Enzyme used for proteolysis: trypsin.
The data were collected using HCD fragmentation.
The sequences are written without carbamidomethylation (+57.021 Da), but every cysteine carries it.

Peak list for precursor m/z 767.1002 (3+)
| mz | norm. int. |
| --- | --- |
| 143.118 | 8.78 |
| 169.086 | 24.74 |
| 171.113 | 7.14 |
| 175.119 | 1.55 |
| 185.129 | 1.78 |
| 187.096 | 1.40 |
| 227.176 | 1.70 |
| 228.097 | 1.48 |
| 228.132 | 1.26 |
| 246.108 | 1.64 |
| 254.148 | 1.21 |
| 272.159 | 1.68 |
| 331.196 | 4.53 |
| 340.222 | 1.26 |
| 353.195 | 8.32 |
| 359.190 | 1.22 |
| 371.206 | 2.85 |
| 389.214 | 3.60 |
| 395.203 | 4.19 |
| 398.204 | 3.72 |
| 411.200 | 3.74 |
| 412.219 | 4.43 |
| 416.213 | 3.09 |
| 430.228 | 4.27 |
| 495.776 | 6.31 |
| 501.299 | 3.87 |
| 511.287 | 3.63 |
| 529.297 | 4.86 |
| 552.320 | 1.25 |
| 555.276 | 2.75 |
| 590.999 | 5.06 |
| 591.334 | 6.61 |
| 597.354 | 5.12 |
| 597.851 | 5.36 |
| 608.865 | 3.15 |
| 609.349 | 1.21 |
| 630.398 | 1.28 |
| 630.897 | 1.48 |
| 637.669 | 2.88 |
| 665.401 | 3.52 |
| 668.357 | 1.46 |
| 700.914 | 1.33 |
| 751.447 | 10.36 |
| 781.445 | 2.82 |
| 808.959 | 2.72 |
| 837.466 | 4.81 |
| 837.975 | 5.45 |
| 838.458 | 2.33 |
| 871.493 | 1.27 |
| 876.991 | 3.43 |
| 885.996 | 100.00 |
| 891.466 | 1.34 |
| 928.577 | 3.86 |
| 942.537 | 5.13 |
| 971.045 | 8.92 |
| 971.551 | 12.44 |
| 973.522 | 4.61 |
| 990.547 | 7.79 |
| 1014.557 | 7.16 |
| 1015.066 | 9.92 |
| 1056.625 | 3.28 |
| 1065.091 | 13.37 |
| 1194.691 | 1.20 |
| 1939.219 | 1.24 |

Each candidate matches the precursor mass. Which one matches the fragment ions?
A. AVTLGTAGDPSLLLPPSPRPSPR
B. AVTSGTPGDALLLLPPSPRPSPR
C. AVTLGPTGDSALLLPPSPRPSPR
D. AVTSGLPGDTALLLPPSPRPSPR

Which one? D, AVTSGLPGDTALLLPPSPRPSPR. b and y ions matched in the spectrum: 11 for A, 14 for B, 12 for C and 20 for D.

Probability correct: 0.99
Peaks accounted for:
a2 143.118
b2 171.113
y1 175.119
internal-AL 185.129
internal-LL 227.176
internal-TSG-H2O 228.097
internal-TSG 246.108
b3-H2O 254.148
b3 272.159
a4 331.196
b4 359.190
b5-H2O 398.204
b5 416.213
y9(2+) 495.776
a6 501.299
b6-H2O 511.287
b6 529.297
y10(2+) 552.320
internal-PGDTAL 555.276
y11(2+) 608.865
y12(2+) 665.401
y13(2+) 700.914
y14(2+) 751.447
y15(2+) 808.959
y16(2+) 837.466
y16(2+) M+1 837.975
y17-H2O(2+) 876.991
y17(2+) 885.996
y18(2+) 942.537
b20(2+) 971.045
b20(2+) M+1 971.551
y9-NH3 973.522
y9 990.547
b21(2+) 1014.557
b21(2+) M+1 1015.066
y21(2+) 1065.091